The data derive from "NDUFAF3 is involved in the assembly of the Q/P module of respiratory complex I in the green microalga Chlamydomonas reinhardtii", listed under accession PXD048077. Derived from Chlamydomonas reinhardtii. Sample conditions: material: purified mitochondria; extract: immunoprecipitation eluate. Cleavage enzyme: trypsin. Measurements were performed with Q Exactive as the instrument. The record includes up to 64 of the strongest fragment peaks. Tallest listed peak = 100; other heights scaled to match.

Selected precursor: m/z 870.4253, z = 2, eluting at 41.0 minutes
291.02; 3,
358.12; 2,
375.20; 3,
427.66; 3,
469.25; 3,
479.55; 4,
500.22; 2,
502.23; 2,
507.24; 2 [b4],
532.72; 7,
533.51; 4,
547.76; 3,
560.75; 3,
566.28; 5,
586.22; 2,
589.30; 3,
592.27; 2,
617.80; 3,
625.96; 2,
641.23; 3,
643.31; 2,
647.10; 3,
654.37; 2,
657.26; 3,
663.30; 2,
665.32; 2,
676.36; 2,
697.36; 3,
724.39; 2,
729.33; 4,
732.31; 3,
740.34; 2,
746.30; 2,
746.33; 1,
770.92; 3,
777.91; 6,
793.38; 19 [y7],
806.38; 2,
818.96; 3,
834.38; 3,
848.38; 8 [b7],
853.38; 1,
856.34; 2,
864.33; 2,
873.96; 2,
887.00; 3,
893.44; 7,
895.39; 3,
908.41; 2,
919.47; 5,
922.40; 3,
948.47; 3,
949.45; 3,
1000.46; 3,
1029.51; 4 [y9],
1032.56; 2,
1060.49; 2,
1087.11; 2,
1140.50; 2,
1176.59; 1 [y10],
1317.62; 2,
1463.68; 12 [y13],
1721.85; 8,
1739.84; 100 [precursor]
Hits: {"LYTEGFHVPAGETYR": "fairly high, 90%"}
Source protein: NADH dehydrogenase subunit 7 (CHLRE_09g405850v5, Q6V9A8)
Residues: 388-402
Neutral mass: 1738.836 Da
Residues whose order the peaks leave open: L1-Y2, T3-E4, P9-R15